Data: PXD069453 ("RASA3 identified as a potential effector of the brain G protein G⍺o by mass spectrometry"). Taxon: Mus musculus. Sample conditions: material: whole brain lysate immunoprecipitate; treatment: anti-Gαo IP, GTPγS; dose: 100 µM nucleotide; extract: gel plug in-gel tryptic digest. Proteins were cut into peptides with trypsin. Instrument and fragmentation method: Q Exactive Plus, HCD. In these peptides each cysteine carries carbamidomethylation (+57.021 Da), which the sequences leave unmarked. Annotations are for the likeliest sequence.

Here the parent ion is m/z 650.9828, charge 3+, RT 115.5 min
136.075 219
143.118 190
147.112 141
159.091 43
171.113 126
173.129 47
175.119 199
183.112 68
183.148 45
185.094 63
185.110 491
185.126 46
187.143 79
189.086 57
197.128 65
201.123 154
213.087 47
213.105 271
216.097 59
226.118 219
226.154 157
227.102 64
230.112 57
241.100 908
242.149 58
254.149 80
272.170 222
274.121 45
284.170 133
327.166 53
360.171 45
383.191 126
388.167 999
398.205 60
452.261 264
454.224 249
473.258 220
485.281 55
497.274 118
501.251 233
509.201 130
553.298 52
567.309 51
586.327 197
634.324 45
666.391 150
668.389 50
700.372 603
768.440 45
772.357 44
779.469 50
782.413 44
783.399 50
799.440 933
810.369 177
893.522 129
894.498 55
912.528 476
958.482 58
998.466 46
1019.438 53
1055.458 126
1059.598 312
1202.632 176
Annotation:
- y1 +K, 147.112
- y4 +CSD, 509.201
- y7 +STI, 810.369
- y10 +GST, 1055.458
- b2 +(+26)-NL, 254.149
- b3 +E, 383.191
- b4 +A, 454.224
- b5 +V, 553.298
- a2, 226.154
Sequence: (+26)-NLEAVETLGSTSTICSDK (40%)
Neutral mass: 1949.927 Da